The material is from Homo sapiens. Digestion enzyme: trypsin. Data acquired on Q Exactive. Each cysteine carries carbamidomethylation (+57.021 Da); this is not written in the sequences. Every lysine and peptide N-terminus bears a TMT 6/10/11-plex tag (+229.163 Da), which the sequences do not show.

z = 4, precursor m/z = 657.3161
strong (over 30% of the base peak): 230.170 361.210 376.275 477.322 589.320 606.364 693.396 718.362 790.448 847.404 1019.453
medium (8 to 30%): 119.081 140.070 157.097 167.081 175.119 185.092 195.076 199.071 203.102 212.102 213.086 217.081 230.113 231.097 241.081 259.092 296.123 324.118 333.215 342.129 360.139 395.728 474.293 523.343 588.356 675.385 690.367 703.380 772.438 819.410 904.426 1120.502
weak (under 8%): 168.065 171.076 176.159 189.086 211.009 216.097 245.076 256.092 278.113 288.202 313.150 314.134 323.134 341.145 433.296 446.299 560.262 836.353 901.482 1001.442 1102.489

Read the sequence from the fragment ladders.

The precursor appears at m/z 657.3161 with charge 4+; its neutral mass is 2625.235 Da.

y ladder, read from the C-terminal end, beginning with water plus a proton (19.018):
y1 376.275: +357.257 = K(+229.16)
y2 477.322: +101.047 = T
y3 606.364: +129.042 = E
y4 693.396: +87.032 = S
y5 790.448: +97.052 = P
Last y ion to MH+: 1835.79 = a stretch that the mass alone does not identify

Reading the b ions from the N-terminus, with a proton (1.007) as the start:
b1 361.210: +360.203 = M with the terminal +229.16
b2 474.293: +113.083 = L/I
b3 589.320: +115.027 = D
b4 718.362: +129.042 = E
b5 847.404: +129.042 = E
b6 904.426: +57.022 = G
b7 1019.453: +115.027 = D
b8 1120.502: +101.049 = T

Given the precursor mass, the b ion at 1120.502 and the y ion at 790.448 break bonds that are 716.30 apart: a stretch that the mass alone does not identify

Sequence with mass gaps: MLDEEGDT<716.30>PSETK. Any L could be I.

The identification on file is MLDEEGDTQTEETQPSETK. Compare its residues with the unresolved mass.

The gap of 716.30 is QTEETQ, calculated 716.298.
The whole peptide comes to 2625.237 Da, against 2625.235 measured.

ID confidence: 0.99
Ion assignments:
- 157.097: int. PS-28
- 167.081: int. PS-18
- 185.092: int. PS
- 189.086: int. DT-28
- 199.071: int. DT-18
- 203.102: int. TE-28
- 212.102: int. TQ-18
- 213.086: int. TE-18
- 217.081: int. DT
- 230.113: int. TQ
- 230.170: cleaved tag
- 231.097: int. TE
- 241.081: int. EE-18
- 245.076: int. DE
- 259.092: int. EE
- 296.123: int. PSE-18
- 313.150: int. QPS
- 314.134: int. PSE
- 333.215: a1
- 342.129: int. TEE-18
- 360.139: int. TEE
- 361.210: b1
- 376.275: y1
- 395.728: y5(2+)
- 446.299: a2
- 474.293: b2
- 477.322: y2
- 588.356: y3-18
- 589.320: b3
- 606.364: y3
- 675.385: y4-18
- 690.367: a4
- 693.396: y4
- 718.362: b4
- 772.438: y5-18
- 790.448: y5
- 819.410: a5
- 847.404: b5
- 901.482: y6-17
- 904.426: b6
- 1001.442: b7-18
- 1019.453: b7
- 1102.489: b8-18
- 1120.502: b8